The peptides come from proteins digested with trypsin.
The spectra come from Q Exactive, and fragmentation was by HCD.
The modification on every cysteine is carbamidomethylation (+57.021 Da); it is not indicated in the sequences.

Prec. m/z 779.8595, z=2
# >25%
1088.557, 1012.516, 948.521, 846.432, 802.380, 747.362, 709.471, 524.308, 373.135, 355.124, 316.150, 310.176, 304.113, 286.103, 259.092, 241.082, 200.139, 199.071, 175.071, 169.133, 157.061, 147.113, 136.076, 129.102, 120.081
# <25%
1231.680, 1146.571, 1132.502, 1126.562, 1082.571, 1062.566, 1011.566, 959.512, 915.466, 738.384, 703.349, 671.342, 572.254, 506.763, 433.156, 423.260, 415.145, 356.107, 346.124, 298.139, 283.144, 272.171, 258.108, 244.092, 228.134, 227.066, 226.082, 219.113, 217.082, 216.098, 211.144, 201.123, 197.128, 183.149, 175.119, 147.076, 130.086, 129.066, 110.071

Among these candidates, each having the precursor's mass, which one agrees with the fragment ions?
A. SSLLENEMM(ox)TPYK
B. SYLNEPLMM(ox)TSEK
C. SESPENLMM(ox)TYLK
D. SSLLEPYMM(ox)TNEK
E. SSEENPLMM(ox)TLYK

SSEENPLMM(ox)TLYK, listed as E. b and y ions matched in the spectrum: 3 for A, 1 for B, 8 for C, 2 for D and 13 for E.

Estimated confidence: 98%
Peaks accounted for:
147.113 y1+
310.176 y2+
423.260 y3+
524.308 y4+
671.342 y5+
802.380 y6+
915.466 y7+
1012.516 y8+
506.763 y8++
1126.562 y9+
175.071 b2+
304.113 b3+
433.156 b4+
129.102 y1-H2O+
130.086 y1-NH3+
738.384 y6-CH4SO+
948.521 y8-CH4SO+
1062.566 y9-CH4SO+
157.061 b2-H2O+
286.103 b3-H2O+
415.145 b4-H2O+
147.076 a2+
346.124 internal SEE
355.124 internal EEN-H2O
373.135 internal EEN
703.349 internal PLMM(ox)TL
136.076 imm(Y)